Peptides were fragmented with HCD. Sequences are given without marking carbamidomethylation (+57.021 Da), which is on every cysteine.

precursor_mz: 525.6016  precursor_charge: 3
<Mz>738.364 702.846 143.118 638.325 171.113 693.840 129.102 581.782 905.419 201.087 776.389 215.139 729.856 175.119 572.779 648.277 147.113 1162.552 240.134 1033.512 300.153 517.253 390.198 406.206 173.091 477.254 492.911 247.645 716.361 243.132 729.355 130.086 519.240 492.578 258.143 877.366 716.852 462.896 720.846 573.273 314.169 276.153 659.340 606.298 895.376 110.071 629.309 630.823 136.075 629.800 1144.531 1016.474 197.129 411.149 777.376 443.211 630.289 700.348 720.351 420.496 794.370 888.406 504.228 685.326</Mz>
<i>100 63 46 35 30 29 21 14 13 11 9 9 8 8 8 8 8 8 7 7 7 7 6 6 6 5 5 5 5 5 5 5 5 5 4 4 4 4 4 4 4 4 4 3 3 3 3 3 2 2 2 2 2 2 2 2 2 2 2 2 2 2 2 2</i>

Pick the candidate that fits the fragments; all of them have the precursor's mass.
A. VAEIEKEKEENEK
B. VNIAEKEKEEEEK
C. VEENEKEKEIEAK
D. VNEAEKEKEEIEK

A fits best. The matched b and y ions number 16 for A, 3 for B, 3 for C and 3 for D.

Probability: 99%
Fragment ions:
m/z 129.102: y1-H2O
m/z 130.086: y1-NH3
m/z 143.118: a2
m/z 147.113: y1
m/z 171.113: b2
m/z 173.091: internal AE-CO
m/z 201.087: internal AE
m/z 215.139: internal EI-CO
m/z 243.132: internal EI
m/z 258.143: y2-H2O
m/z 276.153: y2
m/z 300.153: b3
m/z 314.169: internal AEI
m/z 390.198: y3
m/z 443.211: internal AEIE
m/z 492.578: y12 3+
m/z 492.911: y12 3+ iso1
m/z 517.253: y8 2+
m/z 519.240: y4
m/z 572.779: y9-H2O 2+
m/z 573.273: y9-NH3 2+
m/z 581.782: y9 2+
m/z 629.309: y10-H2O 2+
m/z 629.800: y10-NH3 2+
m/z 638.325: y10 2+
m/z 648.277: y5
m/z 693.840: y11-H2O 2+
m/z 702.846: y11 2+
m/z 729.355: y12-H2O 2+
m/z 729.856: y12-NH3 2+
m/z 738.364: y12 2+
m/z 776.389: y6
m/z 888.406: y7-NH3
m/z 905.419: y7
m/z 1016.474: y8-NH3
m/z 1033.512: y8
m/z 1144.531: y9-H2O
m/z 1162.552: y9